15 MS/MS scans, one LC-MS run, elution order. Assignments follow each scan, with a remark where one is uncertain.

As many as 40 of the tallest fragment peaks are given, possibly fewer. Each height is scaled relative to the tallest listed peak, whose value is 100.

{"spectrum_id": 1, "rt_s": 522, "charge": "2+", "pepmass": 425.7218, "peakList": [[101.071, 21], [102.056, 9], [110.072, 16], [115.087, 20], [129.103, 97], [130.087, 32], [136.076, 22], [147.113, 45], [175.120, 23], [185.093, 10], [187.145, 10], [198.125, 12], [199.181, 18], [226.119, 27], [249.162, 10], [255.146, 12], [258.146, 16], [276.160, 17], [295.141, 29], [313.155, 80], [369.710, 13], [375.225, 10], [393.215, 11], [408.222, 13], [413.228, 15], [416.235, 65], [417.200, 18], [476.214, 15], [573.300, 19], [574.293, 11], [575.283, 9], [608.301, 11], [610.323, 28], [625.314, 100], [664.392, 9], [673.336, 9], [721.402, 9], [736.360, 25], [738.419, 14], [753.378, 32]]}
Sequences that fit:
  PQSYVEK - almost certain, 99%
Theoretical neutral mass: 849.4232 Da
Protein match: Fructose-1,6-bisphosphatase (glpX, Q72BU5)
Annotated peaks: 101.07 = imm Q, 102.06 = imm E, 129.10 = y1-H2O, 130.09 = y1-NH3, 136.08 = imm Y, 147.11 = y1, 198.13 = a2, 226.12 = b2, 258.15 = y2-H2O, 276.16 = y2, 295.14 = b3-H2O, 313.16 = b3, 375.23 = y3, 417.20 = parent-NH3++, 476.21 = b4, 575.28 = b5, 608.30 = y5-NH3, 625.31 = y5, 736.36 = y6-NH3, 753.38 = y6

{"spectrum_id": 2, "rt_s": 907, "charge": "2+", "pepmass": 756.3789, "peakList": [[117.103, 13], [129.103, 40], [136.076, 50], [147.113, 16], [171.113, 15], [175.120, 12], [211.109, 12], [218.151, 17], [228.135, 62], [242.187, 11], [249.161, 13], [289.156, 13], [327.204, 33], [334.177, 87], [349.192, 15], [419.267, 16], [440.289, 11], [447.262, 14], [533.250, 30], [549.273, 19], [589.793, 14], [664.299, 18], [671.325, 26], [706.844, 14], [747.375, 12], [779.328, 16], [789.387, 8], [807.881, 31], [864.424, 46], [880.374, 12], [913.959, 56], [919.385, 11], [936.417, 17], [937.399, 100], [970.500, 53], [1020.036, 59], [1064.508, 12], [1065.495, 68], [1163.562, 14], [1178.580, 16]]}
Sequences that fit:
  VAYIKGTN[Deamidated]DAEMAK - almost certain, 99%
Theoretical neutral mass: 1510.7337 Da
Protein match: Porin (DVU_0799, Q72DY0)
Annotated peaks: 129.10 = y1-H2O, 136.08 = imm Y, 147.11 = y1, 171.11 = b2, 218.15 = y2, 242.19 = int. IK, 334.18 = b3, 349.19 = y3, 419.27 = a4, 447.26 = b4, 533.25 = y10++, 549.27 = y5, 589.79 = y11++, 664.30 = y6, 671.33 = y12++, 706.84 = y13++, 747.38 = parent-H2O++, 779.33 = y7, 880.37 = y8, 919.39 = y9-H2O, 937.40 = y9, 1065.50 = y10, 1163.56 = b11, 1178.58 = y11

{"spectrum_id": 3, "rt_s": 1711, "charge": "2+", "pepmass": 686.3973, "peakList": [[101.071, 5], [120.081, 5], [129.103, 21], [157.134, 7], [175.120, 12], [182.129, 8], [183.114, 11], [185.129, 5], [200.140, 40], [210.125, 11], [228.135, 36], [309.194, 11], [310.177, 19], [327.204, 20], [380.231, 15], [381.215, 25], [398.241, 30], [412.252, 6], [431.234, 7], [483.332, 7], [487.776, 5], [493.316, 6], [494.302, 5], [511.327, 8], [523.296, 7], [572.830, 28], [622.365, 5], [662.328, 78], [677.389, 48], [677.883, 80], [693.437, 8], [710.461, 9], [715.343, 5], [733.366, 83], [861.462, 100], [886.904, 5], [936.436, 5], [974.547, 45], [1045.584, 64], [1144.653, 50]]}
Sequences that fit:
  QVVAIKAPGFGER - almost certain, 99%
Theoretical neutral mass: 1370.7670 Da
Protein match: Chaperonin GroEL (groEL, Q72AL6)
Annotated peaks: 101.07 = a1, 120.08 = imm F, 157.13 = int. AI-CO, 175.12 = y1, 185.13 = int. AI, 200.14 = a2, 210.13 = b2-H2O, 228.14 = b2, 309.19 = b3-H2O, 310.18 = b3-NH3, 327.20 = b3, 380.23 = b4-H2O, 381.22 = b4-NH3, 398.24 = b4, 431.23 = y8++, 483.33 = a5, 487.78 = y9++, 493.32 = b5-H2O, 494.30 = b5-NH3, 511.33 = b5, 523.30 = y10++, 572.83 = y11++, 622.37 = y12++, 662.33 = y6, 677.39 = parent-H2O++, 677.88 = parent-NH3++, 693.44 = b7-NH3, 710.46 = b7, 733.37 = y7, 861.46 = y8, 974.55 = y9, 1045.58 = y10, 1144.65 = y11

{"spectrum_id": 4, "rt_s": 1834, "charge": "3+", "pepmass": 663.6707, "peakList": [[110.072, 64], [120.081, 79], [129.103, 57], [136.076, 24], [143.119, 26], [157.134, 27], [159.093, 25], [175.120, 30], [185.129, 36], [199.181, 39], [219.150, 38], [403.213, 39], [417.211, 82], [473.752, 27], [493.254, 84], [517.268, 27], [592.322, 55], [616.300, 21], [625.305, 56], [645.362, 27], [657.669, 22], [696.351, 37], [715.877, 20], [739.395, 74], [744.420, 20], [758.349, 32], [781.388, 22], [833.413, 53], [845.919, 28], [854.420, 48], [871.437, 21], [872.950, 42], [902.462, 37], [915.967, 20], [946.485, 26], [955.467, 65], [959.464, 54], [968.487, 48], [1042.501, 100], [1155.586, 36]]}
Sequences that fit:
  GTGMHLVHLSTDFVFNGR with an M+1 precursor - almost certain, 99%
Theoretical neutral mass: 1986.9734 Da
Protein match: dTDP-4-dehydrorhamnose reductase (rfbD, Q72CC0)
Annotated peaks: 110.07 = imm H, 120.08 = imm F, 175.12 = y1, 417.21 = b8++, 473.75 = b9++, 493.25 = y4, 517.27 = b10++, 592.32 = y5, 616.30 = b12-H2O++, 625.31 = b12++, 696.35 = b7, 739.40 = y6, 833.41 = b8, 854.42 = y7, 955.47 = y8, 1042.50 = y9, 1155.59 = y10

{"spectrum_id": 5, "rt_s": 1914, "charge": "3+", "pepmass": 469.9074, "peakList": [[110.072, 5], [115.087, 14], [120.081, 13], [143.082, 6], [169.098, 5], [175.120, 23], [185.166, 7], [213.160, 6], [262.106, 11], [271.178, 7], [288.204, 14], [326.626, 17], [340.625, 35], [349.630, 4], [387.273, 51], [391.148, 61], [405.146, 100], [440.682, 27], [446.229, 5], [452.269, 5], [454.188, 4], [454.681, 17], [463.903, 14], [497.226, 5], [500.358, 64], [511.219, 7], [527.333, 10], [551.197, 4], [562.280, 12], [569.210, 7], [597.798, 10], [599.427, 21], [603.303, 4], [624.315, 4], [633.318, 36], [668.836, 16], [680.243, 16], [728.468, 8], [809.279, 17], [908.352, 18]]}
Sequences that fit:
  AAAAPMEEVIVLR with a calcium ion in place of two protons (+37.947 Da) (unlocalised) - highly likely, 90%
Protein match: OmpA family protein (DVU_1422, Q72C62)
Annotated peaks: 115.09 = a2, 143.08 = b2, 169.10 = int. AP, 175.12 = y1, 185.17 = int. VI-CO, 213.16 = int. VI, 271.18 = y2-NH3, 288.20 = y2, 387.27 = y3, 446.23 = y12+++, 463.90 = parent-H2O+++, 500.36 = y4, 562.28 = y9++, 597.80 = y10++, 599.43 = y5, 624.32 = y11-H2O++, 633.32 = y11++, 668.84 = y12++, 680.24 = b7, 728.47 = y6, 809.28 = b8, 908.35 = b9

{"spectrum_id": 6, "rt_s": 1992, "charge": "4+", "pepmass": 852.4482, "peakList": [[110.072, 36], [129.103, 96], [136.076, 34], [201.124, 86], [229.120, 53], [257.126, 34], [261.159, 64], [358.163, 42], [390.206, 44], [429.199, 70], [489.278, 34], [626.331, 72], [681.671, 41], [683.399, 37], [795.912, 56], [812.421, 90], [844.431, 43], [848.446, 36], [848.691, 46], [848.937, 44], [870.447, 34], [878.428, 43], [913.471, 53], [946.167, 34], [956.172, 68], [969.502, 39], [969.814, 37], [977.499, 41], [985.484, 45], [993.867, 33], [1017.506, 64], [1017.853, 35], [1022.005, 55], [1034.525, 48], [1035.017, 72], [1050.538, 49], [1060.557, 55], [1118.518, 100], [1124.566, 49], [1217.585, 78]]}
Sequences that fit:
  DIEALKELTRPVPP[Oxidation]GADSLDEVSRMDAIQ[Ammonia-loss]NK - less likely, 20%
  DIEALKELTRPVPPGADSLDEVSRM[Oxidation]DAIQ[Ammonia-loss]NK - less likely, 10%
The site of the modification is ambiguous.
Annotated peaks for the first candidate: 129.10 = y1-H2O, 201.12 = a2, 229.12 = b2, 261.16 = y2, 358.16 = b3, 429.20 = b4, 683.40 = b12++

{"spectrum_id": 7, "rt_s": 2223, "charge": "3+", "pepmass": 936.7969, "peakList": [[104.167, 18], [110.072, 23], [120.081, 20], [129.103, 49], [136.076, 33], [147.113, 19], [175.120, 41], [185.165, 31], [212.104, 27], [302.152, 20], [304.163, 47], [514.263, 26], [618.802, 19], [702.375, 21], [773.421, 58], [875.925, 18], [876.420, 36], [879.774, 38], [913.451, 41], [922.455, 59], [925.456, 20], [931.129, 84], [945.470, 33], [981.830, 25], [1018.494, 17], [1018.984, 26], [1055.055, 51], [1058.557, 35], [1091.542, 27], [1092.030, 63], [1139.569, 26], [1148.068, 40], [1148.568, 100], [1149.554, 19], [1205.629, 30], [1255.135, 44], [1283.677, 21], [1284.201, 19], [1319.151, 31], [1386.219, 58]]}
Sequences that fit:
  ATGANVITNIKDLSAQDLGDAGLVEER, carrying a potassium ion in place of a proton (+37.956 Da) at an undetermined site - about even, 40%
Annotated peaks: 175.12 = y1, 212.10 = b3-H2O, 304.16 = y2, 514.26 = b6, 618.80 = b12++, 702.38 = y6, 773.42 = y7, 875.93 = b17++, 876.42 = b17++ 13C, 931.13 = parent-NH3+++, 945.47 = y9, 1018.49 = b20++, 1058.56 = y10, 1091.54 = y20++, 1139.57 = y21-NH3++, 1148.07 = y21++, 1148.57 = y21++ 13C

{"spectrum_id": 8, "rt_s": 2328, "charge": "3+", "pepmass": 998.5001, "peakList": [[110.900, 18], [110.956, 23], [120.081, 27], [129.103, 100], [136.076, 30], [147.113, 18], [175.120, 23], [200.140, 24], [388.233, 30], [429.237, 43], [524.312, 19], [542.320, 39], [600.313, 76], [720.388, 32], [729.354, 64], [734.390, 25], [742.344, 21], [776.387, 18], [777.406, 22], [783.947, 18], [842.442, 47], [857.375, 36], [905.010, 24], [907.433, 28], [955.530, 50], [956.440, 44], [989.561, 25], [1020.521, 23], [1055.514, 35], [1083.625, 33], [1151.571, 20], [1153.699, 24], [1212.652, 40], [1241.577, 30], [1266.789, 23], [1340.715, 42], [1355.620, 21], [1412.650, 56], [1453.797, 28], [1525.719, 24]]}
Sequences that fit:
  KAPFFEGGKTFSAVLGNGEVVDDFDFAK with an M+1 precursor - highly likely, 90%
Theoretical neutral mass: 2991.4654 Da
Protein match: Thioredoxin peroxidase (DVU_2247, Q729V1)
Annotated peaks: 120.08 = imm F, 129.10 = y1-H2O, 147.11 = y1, 200.14 = b2, 720.39 = b6, 734.39 = b14++, 742.34 = y6, 777.41 = b7, 857.38 = y7, 956.44 = y8, 1055.51 = y9, 1241.58 = y11, 1355.62 = y12, 1412.65 = y13, 1525.72 = y14

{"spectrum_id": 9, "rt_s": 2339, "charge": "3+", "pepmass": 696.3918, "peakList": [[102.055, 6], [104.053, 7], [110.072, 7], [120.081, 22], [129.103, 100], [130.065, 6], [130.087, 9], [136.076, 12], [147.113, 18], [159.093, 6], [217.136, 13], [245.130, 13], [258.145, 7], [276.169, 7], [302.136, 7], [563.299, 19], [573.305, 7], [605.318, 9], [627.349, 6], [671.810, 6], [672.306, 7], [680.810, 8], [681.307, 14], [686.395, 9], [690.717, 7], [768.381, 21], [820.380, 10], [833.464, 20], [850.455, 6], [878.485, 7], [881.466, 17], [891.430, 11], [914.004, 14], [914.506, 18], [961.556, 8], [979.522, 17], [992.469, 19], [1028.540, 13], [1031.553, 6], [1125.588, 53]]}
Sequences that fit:
  KMALELFKPFIYSELEK with an M+1 precursor - almost certain, 99%
Theoretical neutral mass: 2085.1220 Da
Protein match: DNA-directed RNA polymerase subunit beta' (rpoC, Q727C6)
Annotated peaks: 102.06 = imm E, 104.05 = imm M, 120.08 = imm F, 129.10 = y1-H2O, 130.09 = y1-NH3, 136.08 = imm Y, 147.11 = y1, 217.14 = int. PF-CO, 245.13 = int. PF, 258.15 = y2-H2O, 563.30 = y9++, 573.31 = b5, 605.32 = y5, 627.35 = y10++, 686.40 = b6, 768.38 = y6, 833.46 = b7, 878.49 = y14++, 881.47 = y7, 914.00 = y15++, 914.51 = y15++ 13C, 961.56 = b8, 979.52 = y16++, 1028.54 = y8, 1125.59 = y9

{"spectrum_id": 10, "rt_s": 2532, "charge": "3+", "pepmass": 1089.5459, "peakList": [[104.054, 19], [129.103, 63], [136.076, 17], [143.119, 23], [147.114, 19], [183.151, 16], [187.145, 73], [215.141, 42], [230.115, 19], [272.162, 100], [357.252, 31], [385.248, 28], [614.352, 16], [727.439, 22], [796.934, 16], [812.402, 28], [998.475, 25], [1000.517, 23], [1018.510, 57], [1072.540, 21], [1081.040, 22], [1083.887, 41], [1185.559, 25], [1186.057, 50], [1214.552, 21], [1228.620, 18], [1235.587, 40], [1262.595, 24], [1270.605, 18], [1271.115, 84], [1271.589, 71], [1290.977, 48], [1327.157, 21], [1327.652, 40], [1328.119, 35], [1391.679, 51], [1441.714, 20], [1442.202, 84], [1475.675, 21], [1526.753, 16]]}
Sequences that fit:
  TLGITQLAVAINKMDTVNFSEADYNEMKK + a sodium ion in place of a proton (+21.982 Da) (site open) - about even, 40%
Annotated peaks: 104.05 = imm M, 129.10 = y1-H2O, 136.08 = imm Y, 147.11 = y1, 187.15 = a2, 215.14 = b2, 230.12 = int. TQ, 272.16 = b3, 357.25 = a4, 385.25 = b4, 614.35 = b6, 727.44 = b7, 812.40 = y6, 998.48 = y8, 1083.89 = parent-NH3+++, 1185.56 = y20++, 1186.06 = y20++ 13C, 1214.55 = y10, 1270.61 = y22++, 1327.16 = y23++, 1327.65 = y23++ 13C, 1441.71 = y25++, 1475.68 = y12, 1526.75 = y27++

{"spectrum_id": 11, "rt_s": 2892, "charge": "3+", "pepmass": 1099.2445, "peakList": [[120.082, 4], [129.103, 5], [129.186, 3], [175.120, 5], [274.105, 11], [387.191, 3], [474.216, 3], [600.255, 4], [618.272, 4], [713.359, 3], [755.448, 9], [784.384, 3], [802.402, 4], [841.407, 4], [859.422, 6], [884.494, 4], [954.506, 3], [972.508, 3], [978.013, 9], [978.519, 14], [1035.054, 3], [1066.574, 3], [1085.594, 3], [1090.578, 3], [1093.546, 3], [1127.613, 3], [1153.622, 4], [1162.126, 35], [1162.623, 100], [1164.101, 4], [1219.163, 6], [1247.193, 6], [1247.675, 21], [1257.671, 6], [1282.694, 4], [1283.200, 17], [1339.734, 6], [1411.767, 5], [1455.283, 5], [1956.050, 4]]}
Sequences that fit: none found

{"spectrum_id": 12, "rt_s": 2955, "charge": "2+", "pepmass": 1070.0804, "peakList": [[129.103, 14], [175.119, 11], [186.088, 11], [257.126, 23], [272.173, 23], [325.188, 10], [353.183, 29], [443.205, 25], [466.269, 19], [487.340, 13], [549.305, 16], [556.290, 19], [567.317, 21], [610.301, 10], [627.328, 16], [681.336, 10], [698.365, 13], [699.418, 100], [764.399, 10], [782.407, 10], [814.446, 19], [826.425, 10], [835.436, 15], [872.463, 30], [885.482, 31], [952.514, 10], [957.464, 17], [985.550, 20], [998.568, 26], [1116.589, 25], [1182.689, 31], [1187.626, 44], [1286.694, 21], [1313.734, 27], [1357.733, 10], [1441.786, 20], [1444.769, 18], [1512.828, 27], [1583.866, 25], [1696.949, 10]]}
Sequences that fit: no confident match

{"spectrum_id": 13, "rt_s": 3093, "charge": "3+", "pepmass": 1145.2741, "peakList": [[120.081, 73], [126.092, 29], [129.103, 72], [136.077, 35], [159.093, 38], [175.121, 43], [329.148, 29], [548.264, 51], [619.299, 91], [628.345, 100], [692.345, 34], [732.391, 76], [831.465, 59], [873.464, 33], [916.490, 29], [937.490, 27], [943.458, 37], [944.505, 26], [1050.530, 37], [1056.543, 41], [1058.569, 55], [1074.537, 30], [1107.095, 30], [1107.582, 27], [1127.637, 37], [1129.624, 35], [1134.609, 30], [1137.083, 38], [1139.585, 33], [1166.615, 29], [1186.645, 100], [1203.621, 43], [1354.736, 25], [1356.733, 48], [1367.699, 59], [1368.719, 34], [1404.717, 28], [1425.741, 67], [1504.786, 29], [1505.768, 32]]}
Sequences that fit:
  VDFLQAYVKPFHEIGIATSLFIEADPDQIR with an M+1 precursor - about even, 55%
  VDFLQ[Deamidated]AYVKPFHEIGIATSLFIEADPDQIR - less likely, 5%
A deamidated peptide is hard to tell from a heavier isotope of the unmodified one.
Annotated peaks for the first candidate: 120.08 = imm F, 136.08 = imm Y, 175.12 = y1, 628.35 = y5, 873.46 = y16++, 943.46 = y8, 1056.54 = y9, 1107.10 = b20-NH3++, 1203.62 = y10, 1504.79 = y13

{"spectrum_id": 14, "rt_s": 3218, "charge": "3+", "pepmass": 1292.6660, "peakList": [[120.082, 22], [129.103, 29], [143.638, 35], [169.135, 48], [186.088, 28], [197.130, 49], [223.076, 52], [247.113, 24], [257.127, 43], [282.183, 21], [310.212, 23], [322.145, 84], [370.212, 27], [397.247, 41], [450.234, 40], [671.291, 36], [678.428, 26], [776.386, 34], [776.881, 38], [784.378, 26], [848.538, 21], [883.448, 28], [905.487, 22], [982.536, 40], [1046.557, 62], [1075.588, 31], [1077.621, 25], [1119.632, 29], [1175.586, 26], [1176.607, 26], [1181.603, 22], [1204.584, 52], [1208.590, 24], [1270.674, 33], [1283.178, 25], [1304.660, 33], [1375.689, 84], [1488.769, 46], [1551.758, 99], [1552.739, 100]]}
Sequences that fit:
  TVLEHPEVFENAGQPVISPAIAVGDVPEEISDLVVM[Oxidation]G with an M+2 precursor - about even, 55%
Annotated peaks: 120.08 = imm F, 223.08 = y2, 257.13 = int. AGQ, 282.18 = int. PAI, 322.15 = y3, 397.25 = int. PVIS, 671.29 = int. PEEISD, 776.39 = b14++, 776.88 = b14++ 13C, 905.49 = b8, 1181.60 = b10, 1204.58 = y11, 1270.67 = parent-CH4SO+++, 1375.69 = b27-NH3++, 1551.76 = b14

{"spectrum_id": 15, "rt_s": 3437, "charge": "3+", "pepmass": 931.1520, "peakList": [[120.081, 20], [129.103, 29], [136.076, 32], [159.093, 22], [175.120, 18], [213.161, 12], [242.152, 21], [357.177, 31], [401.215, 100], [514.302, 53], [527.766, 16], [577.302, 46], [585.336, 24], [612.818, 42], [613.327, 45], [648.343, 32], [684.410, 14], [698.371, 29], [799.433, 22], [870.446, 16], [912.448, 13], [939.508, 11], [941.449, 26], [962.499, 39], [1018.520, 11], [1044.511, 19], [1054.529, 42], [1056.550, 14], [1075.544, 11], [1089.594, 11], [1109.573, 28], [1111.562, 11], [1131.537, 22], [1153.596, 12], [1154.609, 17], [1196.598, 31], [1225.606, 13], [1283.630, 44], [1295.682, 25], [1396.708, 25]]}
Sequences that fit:
  LQDPGMDLALVAAVLSSFYDVALPER with an M+1 precursor - almost certain, 99%
Theoretical neutral mass: 2789.4310 Da
Protein match: DNA repair protein RadA (radA, Q72BP4)
Annotated peaks: 120.08 = imm F, 136.08 = imm Y, 175.12 = y1, 213.16 = int. LV, 242.15 = b2, 357.18 = b3, 401.22 = y3, 514.30 = y4, 585.34 = y5, 684.41 = y6, 799.43 = y7, 941.45 = b9, 962.50 = y8, 1054.53 = b10, 1109.57 = y9, 1153.60 = b11, 1154.61 = b11 13C, 1196.60 = y10, 1283.63 = y11, 1295.68 = b13, 1396.71 = y12

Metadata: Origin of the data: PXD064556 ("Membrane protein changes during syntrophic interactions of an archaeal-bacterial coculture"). The study's record names Nitratidesulfovibrio vulgaris str. Hildenborough and Methanococcus maripaludis S2. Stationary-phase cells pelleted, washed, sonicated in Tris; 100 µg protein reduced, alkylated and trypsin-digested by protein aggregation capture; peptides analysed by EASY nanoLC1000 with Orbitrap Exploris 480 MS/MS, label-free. The digesting enzyme was trypsin. Instrument = Orbitrap Exploris 480; fragmentation = HCD.